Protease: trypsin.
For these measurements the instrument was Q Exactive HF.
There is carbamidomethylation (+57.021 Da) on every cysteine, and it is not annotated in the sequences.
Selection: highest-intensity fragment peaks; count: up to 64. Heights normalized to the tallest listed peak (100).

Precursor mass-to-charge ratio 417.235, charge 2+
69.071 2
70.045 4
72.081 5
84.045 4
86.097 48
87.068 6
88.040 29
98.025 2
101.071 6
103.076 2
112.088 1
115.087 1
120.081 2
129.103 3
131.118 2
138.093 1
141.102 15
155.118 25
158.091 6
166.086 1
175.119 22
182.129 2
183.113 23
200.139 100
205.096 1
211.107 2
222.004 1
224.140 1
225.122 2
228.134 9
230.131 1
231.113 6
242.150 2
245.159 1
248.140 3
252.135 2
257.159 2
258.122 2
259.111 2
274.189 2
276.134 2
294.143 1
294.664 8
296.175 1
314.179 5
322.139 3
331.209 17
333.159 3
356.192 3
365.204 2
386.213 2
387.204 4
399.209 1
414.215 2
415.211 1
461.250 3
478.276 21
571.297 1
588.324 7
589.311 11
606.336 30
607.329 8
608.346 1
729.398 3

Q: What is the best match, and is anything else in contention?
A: NIQFGVR (prob. 0.99)

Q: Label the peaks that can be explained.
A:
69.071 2 unassigned
70.045 4 unassigned
72.081 5 Imm-V
84.045 4 Imm-Q-NH3
86.097 48 Imm-L/I
87.068 6 unassigned
88.040 29 unassigned
98.025 2 unassigned
101.071 6 Imm-Q
103.076 2 unassigned
112.088 1 Imm-R-NH3
115.087 1 unassigned
120.081 2 Imm-F
129.103 3 unassigned
131.118 2 unassigned
138.093 1 unassigned
141.102 15 unassigned
155.118 25 unassigned
158.091 6 y1-NH3
166.086 1 unassigned
175.119 22 y1
182.129 2 unassigned
183.113 23 unassigned
200.139 100 a2
205.096 1 int FG
211.107 2 b2-NH3
222.004 1 unassigned
224.140 1 unassigned
225.122 2 unassigned
228.134 9 b2
230.131 1 unassigned
231.113 6 unassigned
242.150 2 int IQ
245.159 1 unassigned
248.140 3 int QF-CO
252.135 2 unassigned
257.159 2 y2-NH3
258.122 2 unassigned
259.111 2 unassigned
274.189 2 y2
276.134 2 int QF
294.143 1 unassigned
294.664 8 unassigned
296.175 1 unassigned
314.179 5 y3-NH3
322.139 3 unassigned
331.209 17 y3
333.159 3 unassigned
356.192 3 b3
365.204 2 unassigned
386.213 2 unassigned
387.204 4 unassigned
399.209 1 unassigned
414.215 2 unassigned
415.211 1 unassigned
461.250 3 y4-NH3
478.276 21 y4
571.297 1 unassigned
588.324 7 unassigned
589.311 11 y5-NH3
606.336 30 y5
607.329 8 unassigned
608.346 1 unassigned
729.398 3 unassigned

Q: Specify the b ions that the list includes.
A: b2 and b3.

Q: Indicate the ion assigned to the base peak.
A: You are looking at a2 at m/z 200.139, which corresponds to the first 2 residues (NI), charge 1+, minus CO.

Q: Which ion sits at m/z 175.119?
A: Identity of m/z 175.119: y1 - the last residue (R), charge 1+.